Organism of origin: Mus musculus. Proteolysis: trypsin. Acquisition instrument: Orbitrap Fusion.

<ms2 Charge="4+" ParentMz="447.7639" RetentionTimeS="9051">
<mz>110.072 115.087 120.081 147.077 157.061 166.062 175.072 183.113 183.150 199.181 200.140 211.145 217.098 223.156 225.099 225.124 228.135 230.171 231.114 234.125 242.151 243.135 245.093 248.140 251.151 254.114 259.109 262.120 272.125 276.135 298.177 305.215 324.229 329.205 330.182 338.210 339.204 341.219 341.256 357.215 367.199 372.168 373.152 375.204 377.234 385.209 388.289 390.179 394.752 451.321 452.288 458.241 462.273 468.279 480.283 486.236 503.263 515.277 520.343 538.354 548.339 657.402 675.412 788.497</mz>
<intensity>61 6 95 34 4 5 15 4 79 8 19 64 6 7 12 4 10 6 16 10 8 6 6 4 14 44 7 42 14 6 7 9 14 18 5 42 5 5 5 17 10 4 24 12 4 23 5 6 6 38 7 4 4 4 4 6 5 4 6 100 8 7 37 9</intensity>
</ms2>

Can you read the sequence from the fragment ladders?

Since the precursor at m/z 447.7639 has charge 4+, its neutral mass is 1787.026 Da.

y ions, from the C-terminus, starting at water plus a proton (19.018):
y1 451.321: +432.303 = K(+304.21)
y2 538.354: +87.033 = S
y3 675.412: +137.058 = H
y4 788.497: +113.085 = L/I
Step from the final y ion to the whole peptide (MH+): 999.54 = residues left unassigned

b series, N-terminal end first, starting from the mass of a proton (1.007):
b2 175.072: +174.065 = maybe A + C, or S + S; order not shown
b3 272.125: +97.053 = P
b4 385.209: +113.084 = L/I

b 385.209 plus y 788.497 differs from the neutral mass plus two protons by 615.34 = residues left unassigned

Combined: <gap 174.065>PL<gap 615.34>LHSK[+304.2071]. These steps give only the mass of each gap. Leu and Ile weigh the same, so both are written L.

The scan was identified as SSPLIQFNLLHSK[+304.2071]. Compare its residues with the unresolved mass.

SS weighs 174.064, for the gap of 174.065.
IQFNL weighs 615.338, for the gap of 615.34.
Peptide mass: 1787.027 Da (calculated).

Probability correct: 0.99
Identified fragments: 110.07 = immonium H, 120.08 = immonium F, 147.08 = a2, 157.06 = b2-18, 175.07 = b2, 183.15 = internal PL-28, 200.14 = internal NL-28, 211.15 = internal PL, 223.16 = internal LH-28, 225.10 = internal HS, 228.14 = internal NL, 234.13 = internal FN-28, 242.15 = internal IQ, 248.14 = internal QF-28, 251.15 = internal LH, 254.11 = b3-18, 262.12 = internal FN, 272.13 = b3, 276.14 = internal QF, 298.18 = internal SPL, 305.22 = intact tag, 324.23 = internal PLI, 329.21 = y3-18^2, 338.21 = y3^2, 341.22 = internal NLL, 357.22 = a4, 367.20 = b4-18, 375.20 = internal FNL, 385.21 = b4, 390.18 = internal QFN, 394.75 = y4^2, 451.32 = y1, 452.29 = internal PLIQ, 480.28 = b5-18, 503.26 = internal IQFN, 520.34 = y2-18, 538.35 = y2, 657.40 = y3-18, 675.41 = y3, 788.50 = y4